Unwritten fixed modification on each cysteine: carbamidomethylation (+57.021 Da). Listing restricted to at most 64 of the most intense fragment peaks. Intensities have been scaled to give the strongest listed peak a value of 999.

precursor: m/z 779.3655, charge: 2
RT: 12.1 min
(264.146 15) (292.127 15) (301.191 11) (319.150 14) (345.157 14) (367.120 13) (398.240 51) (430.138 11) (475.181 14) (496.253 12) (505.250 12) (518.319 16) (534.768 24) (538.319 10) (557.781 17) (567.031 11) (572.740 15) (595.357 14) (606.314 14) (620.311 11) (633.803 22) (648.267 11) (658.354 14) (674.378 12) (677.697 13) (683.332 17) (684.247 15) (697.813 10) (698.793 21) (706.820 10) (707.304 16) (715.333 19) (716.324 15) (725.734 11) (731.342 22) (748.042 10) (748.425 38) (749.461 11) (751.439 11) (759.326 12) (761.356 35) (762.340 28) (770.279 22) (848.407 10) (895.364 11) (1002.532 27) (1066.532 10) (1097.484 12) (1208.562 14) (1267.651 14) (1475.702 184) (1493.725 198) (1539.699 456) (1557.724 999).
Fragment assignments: y(3) (301.191) | y(4) (398.240) | y(7) (748.425) | y(9)++ (505.250) | y(10) (1066.532) | y(12)++ (633.803) | y(13)++ (715.333) | b(2) (292.127) | y(6)-NH3 (674.378) | y(13)-CH4SO++ (683.332) | y(13)-NH3++ (706.820) | b(3)-H2O (345.157) | b(4)-NH3 (475.181) | precursor (1557.724)
Top hit: QYAEGNM[Oxidation]GHRPGPK (90%)
Mods: oxidation on M7; Mass error: +0.7 ppm; Explained intensity: 47%; Precursor neutral mass: 1556.716 Da; Order not shown by the fragments: A3-E4, N6-M7, G8-R10, G12-K14

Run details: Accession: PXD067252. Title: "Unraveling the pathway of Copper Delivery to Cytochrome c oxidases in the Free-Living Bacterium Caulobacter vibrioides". The sample analysed here came from Caulobacter vibrioides NA1000. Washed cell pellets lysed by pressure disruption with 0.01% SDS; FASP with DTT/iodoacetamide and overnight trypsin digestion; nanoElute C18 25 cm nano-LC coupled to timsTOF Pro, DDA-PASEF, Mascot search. Sample conditions: strain: NA1000; material: whole cells. Peptides were produced with trypsin as the protease. Which instrument? timsTOF Pro.